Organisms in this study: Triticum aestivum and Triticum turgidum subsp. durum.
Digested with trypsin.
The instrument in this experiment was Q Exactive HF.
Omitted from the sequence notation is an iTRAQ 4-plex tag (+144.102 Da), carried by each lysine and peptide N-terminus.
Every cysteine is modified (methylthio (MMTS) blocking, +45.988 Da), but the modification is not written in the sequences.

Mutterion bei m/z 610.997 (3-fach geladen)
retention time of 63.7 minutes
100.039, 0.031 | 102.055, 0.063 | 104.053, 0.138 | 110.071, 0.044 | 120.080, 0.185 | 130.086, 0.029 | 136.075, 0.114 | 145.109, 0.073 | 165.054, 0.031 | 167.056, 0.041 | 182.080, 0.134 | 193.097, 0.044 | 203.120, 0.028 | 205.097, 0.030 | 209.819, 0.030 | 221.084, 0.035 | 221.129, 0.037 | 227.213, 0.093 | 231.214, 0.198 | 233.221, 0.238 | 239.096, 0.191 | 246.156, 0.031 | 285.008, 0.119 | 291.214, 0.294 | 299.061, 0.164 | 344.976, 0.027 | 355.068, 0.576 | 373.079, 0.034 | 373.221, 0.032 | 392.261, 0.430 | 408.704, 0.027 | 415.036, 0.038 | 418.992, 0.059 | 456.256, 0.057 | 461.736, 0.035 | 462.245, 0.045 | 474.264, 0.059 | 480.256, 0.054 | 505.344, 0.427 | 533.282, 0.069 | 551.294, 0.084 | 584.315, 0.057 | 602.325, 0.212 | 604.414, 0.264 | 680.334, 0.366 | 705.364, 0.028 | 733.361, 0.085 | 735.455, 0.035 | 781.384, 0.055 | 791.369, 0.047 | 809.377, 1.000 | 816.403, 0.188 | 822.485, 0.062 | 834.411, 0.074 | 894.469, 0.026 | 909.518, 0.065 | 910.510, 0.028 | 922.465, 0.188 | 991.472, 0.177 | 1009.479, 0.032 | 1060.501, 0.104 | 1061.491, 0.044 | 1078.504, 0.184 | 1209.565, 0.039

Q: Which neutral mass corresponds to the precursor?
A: Computed: 1829.969 Da. Method: (m/z − 1.00728) × 3.

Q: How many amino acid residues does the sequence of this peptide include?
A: The peptide is 14 residues long.

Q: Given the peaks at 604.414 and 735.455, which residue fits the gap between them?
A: The gap amounts to 131.041; the matching residue is methionine (M) at residue mass 131.040.

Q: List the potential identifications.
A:
1) TFSAEEISSMVLTK | 99%

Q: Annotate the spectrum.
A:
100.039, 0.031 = ? | 102.055, 0.063 = immonium E | 104.053, 0.138 = immonium M | 110.071, 0.044 = ? | 120.080, 0.185 = immonium F | 130.086, 0.029 = ? | 136.075, 0.114 = ? | 145.109, 0.073 = cleaved tag | 165.054, 0.031 = ? | 167.056, 0.041 = ? | 182.080, 0.134 = ? | 193.097, 0.044 = ? | 203.120, 0.028 = ? | 205.097, 0.030 = ? | 209.819, 0.030 = ? | 221.084, 0.035 = ? | 221.129, 0.037 = ? | 227.213, 0.093 = ? | 231.214, 0.198 = ? | 233.221, 0.238 = ? | 239.096, 0.191 = ? | 246.156, 0.031 = b1 | 285.008, 0.119 = ? | 291.214, 0.294 = y1 | 299.061, 0.164 = ? | 344.976, 0.027 = ? | 355.068, 0.576 = ? | 373.079, 0.034 = ? | 373.221, 0.032 = ? | 392.261, 0.430 = y2 | 408.704, 0.027 = ? | 415.036, 0.038 = ? | 418.992, 0.059 = ? | 456.256, 0.057 = ? | 461.736, 0.035 = ? | 462.245, 0.045 = b3-H2O | 474.264, 0.059 = ? | 480.256, 0.054 = b3 | 505.344, 0.427 = y3 | 533.282, 0.069 = b4-H2O | 551.294, 0.084 = b4 | 584.315, 0.057 = ? | 602.325, 0.212 = ? | 604.414, 0.264 = y4 | 680.334, 0.366 = b5 | 705.364, 0.028 = ? | 733.361, 0.085 = ? | 735.455, 0.035 = y5 | 781.384, 0.055 = a6 | 791.369, 0.047 = b6-H2O | 809.377, 1.000 = b6 | 816.403, 0.188 = ? | 822.485, 0.062 = y6 | 834.411, 0.074 = ? | 894.469, 0.026 = a7 | 909.518, 0.065 = y7 | 910.510, 0.028 = ? | 922.465, 0.188 = b7 | 991.472, 0.177 = ? | 1009.479, 0.032 = ? | 1060.501, 0.104 = ? | 1061.491, 0.044 = ? | 1078.504, 0.184 = b9-H2O | 1209.565, 0.039 = b10-H2O

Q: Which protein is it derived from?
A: Heat shock cognate 70 kDa protein (TRITD_4Av1G045640, A0A9R0VXV7, Triticum turgidum), residues 121 to 134; number of other genes with the same peptide: 3.

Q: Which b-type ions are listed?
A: b1, b3, b4, b5, b6 and b7.

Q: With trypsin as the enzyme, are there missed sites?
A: Zero missed sites.

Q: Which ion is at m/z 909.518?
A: m/z 909.518 is y7: the last 7 residues (SSMVLTK), charge 1+.